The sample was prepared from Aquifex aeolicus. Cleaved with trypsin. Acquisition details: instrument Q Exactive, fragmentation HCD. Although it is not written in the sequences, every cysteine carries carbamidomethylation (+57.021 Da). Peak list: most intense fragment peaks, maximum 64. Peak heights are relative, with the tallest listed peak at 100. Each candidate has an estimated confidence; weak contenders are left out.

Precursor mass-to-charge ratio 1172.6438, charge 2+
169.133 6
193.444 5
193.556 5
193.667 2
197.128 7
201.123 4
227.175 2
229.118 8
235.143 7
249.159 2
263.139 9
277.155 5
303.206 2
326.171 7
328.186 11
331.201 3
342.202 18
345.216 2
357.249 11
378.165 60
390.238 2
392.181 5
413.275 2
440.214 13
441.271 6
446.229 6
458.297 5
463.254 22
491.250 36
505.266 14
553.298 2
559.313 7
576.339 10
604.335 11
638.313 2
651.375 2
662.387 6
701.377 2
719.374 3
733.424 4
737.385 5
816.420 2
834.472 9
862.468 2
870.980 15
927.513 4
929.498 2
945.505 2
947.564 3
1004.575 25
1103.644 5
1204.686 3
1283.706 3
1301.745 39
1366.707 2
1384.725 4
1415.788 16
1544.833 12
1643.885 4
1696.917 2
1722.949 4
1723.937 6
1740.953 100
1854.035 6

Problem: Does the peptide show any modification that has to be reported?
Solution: None.

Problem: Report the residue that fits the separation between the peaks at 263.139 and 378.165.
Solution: They sit 115.026 apart, and that matches aspartate (D) (residue mass 115.027).

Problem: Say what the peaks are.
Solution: 357.249 is y3+ +PLK, 458.297 is y4+ +T, 662.387 is y6+ +GF, 733.424 is y7+ +A, 834.472 is y8+ +T, 947.564 is y9+ +L, 1004.575 is y10+ +G, 1103.644 is y11+ +V, 1204.686 is y12+ +T, 1301.745 is y13+ +P, 651.375 is y13++, 1415.788 is y14+ +N, 1544.833 is y15+ +E, 1643.885 is y16+ +V, 1740.953 is y17+ +P, 870.980 is y17++, 1854.035 is y18+ +L, 927.513 is y18++, 263.139 is b2+ +YV, 378.165 is b3+ +D, 491.250 is b4+ +L, 604.335 is b5+ +L, 929.498 is b8+ +PVE, 441.271 is y4-NH3+, 1722.949 is y17-H2O+, 1723.937 is y17-NH3+, 862.468 is y17-NH3++, 235.143 is a2+, 463.254 is a4+, 576.339 is a5+, 169.133 is int(PV-CO), 197.128 is int(PV), 201.123 is int(TV), 227.175 is int(LL), 229.118 is int(DL), 326.171 is int(PVE), 328.186 is int(VDL), 342.202 is int(DLL), 440.214 is int(PVEN), 638.313 is int(PVENPT)

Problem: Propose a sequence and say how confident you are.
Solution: YVDLLPVENPTVGLTAGFTPLK
Reliability: confident

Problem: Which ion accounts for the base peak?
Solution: Peak m/z 1740.953 -> y17+: the last 17 residues (PVENPTVGLTAGFTPLK), charge 1+.

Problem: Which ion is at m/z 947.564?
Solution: m/z 947.564: y9+, the last 9 residues (LTAGFTPLK), charge 1+.

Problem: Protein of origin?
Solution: Threonine synthase (thrC1, O66864), residues 59 to 80.

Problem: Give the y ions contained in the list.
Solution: y3, y4, y6, y7, y8, y9, y10, y11, y12, y13, y14, y15, y16, y17 and y18.